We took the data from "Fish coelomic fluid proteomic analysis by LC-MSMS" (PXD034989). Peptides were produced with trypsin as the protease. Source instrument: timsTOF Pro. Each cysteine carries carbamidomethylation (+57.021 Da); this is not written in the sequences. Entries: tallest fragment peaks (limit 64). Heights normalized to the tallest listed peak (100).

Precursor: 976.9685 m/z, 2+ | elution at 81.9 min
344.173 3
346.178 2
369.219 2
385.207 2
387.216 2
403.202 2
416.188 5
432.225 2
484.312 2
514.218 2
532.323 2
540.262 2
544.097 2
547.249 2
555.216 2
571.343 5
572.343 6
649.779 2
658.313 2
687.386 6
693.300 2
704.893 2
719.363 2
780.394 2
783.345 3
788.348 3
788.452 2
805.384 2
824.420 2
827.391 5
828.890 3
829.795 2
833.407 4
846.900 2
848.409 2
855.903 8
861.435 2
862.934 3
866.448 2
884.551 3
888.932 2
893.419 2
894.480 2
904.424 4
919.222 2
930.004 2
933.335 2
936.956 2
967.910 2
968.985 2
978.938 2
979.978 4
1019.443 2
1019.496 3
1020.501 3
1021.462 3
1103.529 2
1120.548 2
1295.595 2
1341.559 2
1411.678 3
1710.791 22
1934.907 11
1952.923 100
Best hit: LEGPFNFESVM(ox)DPIDVK (near certain)
PTMs: oxidation on M11
Theoretical neutral mass: 1951.9237 Da
Precursor error: -0.7 ppm
Bonds covered: 8 of 16
Matched peaks: y5 571.34; y7 833.41; y9 1019.50; y11 1295.60; y14(2+) 827.39; y15 1710.79; y15(2+) 855.90; b6 658.31; b7 805.38; b9 1021.46; b10 1120.55; y15-18(2+) 846.90; b7-17 788.35; precursor 1952.92; GPFN internal 416.19; y9 isotope 1020.50